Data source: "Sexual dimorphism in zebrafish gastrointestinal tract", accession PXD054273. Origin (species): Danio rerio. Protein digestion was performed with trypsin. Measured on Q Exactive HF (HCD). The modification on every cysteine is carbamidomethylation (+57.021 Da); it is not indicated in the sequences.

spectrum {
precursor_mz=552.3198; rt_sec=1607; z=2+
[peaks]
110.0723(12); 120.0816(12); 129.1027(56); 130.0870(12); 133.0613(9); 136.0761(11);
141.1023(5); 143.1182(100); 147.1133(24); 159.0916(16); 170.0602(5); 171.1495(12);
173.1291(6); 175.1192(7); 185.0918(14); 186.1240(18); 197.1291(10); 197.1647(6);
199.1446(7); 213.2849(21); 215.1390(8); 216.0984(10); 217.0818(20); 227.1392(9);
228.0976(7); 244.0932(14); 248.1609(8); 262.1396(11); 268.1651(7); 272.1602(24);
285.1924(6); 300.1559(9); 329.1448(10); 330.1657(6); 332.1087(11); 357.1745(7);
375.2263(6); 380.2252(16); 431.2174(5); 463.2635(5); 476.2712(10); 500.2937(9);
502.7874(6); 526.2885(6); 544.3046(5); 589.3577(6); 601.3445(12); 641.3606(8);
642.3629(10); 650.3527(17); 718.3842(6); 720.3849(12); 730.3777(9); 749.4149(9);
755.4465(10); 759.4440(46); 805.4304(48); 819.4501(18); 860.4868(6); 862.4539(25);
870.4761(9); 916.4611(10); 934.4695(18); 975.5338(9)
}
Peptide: SELGKLTLDK (very likely)
Mods: none
Cleavages seen: 7 of 9
Explained peaks:
129.1027,y1-H2O
130.0870,y1-NH3
147.1133,y1
217.0818,b2
262.1396,y2
330.1657,b3
375.2263,y3
476.2712,y4
500.2937,y9-NH3(2+)
589.3577,y5